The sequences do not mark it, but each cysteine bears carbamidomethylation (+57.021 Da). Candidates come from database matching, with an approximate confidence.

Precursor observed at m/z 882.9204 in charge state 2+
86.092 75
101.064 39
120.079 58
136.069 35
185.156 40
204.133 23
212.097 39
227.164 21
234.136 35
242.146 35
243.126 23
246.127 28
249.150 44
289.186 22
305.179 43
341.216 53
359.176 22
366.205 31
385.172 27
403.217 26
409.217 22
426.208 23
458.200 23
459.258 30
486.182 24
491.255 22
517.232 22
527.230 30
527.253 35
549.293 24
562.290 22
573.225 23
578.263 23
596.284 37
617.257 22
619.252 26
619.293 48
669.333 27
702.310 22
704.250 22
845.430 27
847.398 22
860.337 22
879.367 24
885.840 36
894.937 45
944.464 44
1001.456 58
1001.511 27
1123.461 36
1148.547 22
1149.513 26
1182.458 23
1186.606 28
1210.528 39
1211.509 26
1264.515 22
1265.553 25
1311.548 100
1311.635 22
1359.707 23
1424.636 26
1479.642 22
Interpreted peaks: y2 at 204.133 | y3 at 305.179 | y12 at 1311.548 | y13 at 1424.636 | b2 at 242.146 | b3 at 341.216
Peptide call: LQVLENEETMVSSTGK
P(correct): 90%
Chemical formula: C73H125N19O29S | Error: -19.8 ppm | Explained intensity: 14% | Bonds covered: 5 of 15 | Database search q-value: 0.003 | Organism: Homo sapiens

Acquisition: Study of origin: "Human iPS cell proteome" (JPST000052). The sample originates from Homo sapiens. Sample conditions: strain: 201B7 (induced pluripotent stem cell line); material: cells. The protein sample was treated with trypsin for digestion. Source instrument: TripleTOF 5600.